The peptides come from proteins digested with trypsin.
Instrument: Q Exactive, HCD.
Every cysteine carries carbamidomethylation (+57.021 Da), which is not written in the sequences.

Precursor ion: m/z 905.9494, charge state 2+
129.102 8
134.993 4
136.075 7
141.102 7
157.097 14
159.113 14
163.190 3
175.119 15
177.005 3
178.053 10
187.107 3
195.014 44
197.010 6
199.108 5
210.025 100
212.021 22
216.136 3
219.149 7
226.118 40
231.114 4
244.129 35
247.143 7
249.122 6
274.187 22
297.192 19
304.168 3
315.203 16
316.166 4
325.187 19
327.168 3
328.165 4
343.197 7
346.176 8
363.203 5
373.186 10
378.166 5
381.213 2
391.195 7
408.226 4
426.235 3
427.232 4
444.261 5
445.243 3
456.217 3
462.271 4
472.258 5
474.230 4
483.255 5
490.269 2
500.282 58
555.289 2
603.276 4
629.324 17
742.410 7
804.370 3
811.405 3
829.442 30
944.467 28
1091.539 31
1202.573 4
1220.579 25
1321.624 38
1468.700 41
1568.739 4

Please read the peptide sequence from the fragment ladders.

Precursor neutral mass is 1809.884 Da (m/z 905.9494, charge state 2+).

Start at 19.018 (water plus a proton) and follow the y series from the C-terminus:
y1 175.119: +156.101 = R
y2 274.187: +99.068 = V
y4 500.282: +226.095 = a gap that could be E + P
y5 629.324: +129.042 = E
y6 742.410: +113.086 = L/I
y7 829.442: +87.032 = S
y8 944.467: +115.025 = D
y9 1091.539: +147.072 = F
y10 1220.579: +129.040 = E
y11 1321.624: +101.045 = T
y12 1468.700: +147.076 = F
End of the y ladder to MH+: 342.19 = a gap that could be R + W

b series, read from the N-terminus, beginning at a proton (1.007):
b? 157.097: +156.090 = a gap that could be R, or G + V
b? 244.129: +87.032 = S
b? 343.197: +99.068 = V
b? 490.269: +147.072 = F

Partial sequence: (156.090 Da)SVFTEFDSLE(226.095 Da)VR. Leu and Ile weigh the same, so both are written L.

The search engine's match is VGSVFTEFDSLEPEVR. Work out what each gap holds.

156.090: VG, 156.090 by calculation
226.095: PE, 226.095 by calculation
Total: 1809.878 Da calculated, 1809.884 Da from the precursor.

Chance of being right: 99%
Identified fragments:
y1+	175.119
y2+	274.187
y4+	500.282
y5+	629.324
y6+	742.410
y7+	829.442
y8+	944.467
y9+	1091.539
y10+	1220.579
y11+	1321.624
y12+	1468.700
b2+	157.097
b3+	244.129
b4+	343.197
b5+	490.269
y4-NH3+	483.255
y10-H2O+	1202.573
b3-H2O+	226.118
b4-H2O+	325.187
b5-H2O+	472.258
a2+	129.102
a3+	216.136
a4+	315.203
a5+	462.271
int(SV-CO)	159.113
int(SV)	187.107
int(VF-CO)	219.149
int(FT-H2O)	231.114
int(VF)	247.143
int(FT)	249.122
int(FTE)	378.166
int(GSVF)	391.195